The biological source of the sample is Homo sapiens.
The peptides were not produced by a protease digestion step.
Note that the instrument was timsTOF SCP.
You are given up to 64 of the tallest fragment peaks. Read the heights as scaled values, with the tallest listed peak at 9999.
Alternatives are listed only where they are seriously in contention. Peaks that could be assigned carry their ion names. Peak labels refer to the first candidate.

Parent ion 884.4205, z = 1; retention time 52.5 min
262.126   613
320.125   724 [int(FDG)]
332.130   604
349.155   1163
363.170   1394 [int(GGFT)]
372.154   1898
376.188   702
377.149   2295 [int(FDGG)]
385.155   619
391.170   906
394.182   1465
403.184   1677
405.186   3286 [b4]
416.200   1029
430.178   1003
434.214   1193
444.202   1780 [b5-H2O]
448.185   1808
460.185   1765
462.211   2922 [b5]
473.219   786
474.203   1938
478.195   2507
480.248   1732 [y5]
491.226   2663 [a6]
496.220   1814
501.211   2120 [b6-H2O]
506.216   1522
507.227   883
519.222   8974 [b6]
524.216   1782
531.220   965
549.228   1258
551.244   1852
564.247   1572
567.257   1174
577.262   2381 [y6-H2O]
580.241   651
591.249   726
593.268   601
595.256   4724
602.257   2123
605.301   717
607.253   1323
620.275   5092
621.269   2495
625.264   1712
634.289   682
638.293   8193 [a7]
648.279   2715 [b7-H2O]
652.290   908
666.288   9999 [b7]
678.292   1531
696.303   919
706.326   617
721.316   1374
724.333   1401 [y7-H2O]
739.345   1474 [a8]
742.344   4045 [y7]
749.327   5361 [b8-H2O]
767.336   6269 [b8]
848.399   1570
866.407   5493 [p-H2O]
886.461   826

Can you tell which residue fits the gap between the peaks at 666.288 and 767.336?
The spacing comes out at 101.048. That corresponds to threonine (T), residue mass 101.048.

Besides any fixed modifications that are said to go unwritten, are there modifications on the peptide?
Negative.

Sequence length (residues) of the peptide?
Length: 9 residues.

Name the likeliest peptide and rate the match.
AAFDGGFTV (prob. 0.99)

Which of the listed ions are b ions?
b4, b5, b6, b7 and b8.

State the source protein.
Lon protease homolog 2, peroxisomal (LONP2, Q86WA8), residues 833 to 841.

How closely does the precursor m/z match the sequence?
The mass error is +6.4 ppm, as the calculated m/z is 884.4149.

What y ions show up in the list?
y5 and y7.